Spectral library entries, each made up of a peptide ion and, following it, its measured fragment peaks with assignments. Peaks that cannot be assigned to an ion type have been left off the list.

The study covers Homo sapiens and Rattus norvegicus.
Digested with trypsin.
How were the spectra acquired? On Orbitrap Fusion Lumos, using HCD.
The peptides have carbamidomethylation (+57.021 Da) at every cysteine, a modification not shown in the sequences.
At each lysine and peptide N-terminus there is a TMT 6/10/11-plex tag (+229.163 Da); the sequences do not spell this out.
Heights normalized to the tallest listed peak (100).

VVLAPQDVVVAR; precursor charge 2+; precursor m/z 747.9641
101.07  7 = imm Q
158.09  5 = y1-NH3
175.12  26 = y1
229.13  5 = y2-NH3
230.17  100 = cleaved tag
301.25  25 = a1
329.24  36 = b1
341.15  30 = int PQD
345.23  4 = y3
400.31  6 = a2
412.18  4 = int APQD
428.31  26 = b2
440.22  13 = int PQDV
539.29  7 = int PQDVV
541.39  26 = b3
543.36  34 = y5
612.44  33 = b4
883.50  20 = y8
952.57  11 = b7
954.54  10 = y9
1067.63  12 = y10
1166.70  19 = y11
Match confidence: very high

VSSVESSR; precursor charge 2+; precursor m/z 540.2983
102.06  9 = imm E
112.09  14 = imm R-NH3
158.09  30 = y1-NH3
175.12  83 = y1
230.17  100 = cleaved tag
245.13  13 = y2-NH3
262.15  7 = y2
301.25  17 = a1
329.24  19 = b1
332.16  9 = y3-NH3
349.19  28 = y3
416.27  8 = b2
503.31  30 = b3
531.30  13 = p-H2O^2
574.38  11 = a4
602.38  24 = b4
731.42  34 = b5
751.36  31 = y7
818.45  10 = b6
Match confidence: very high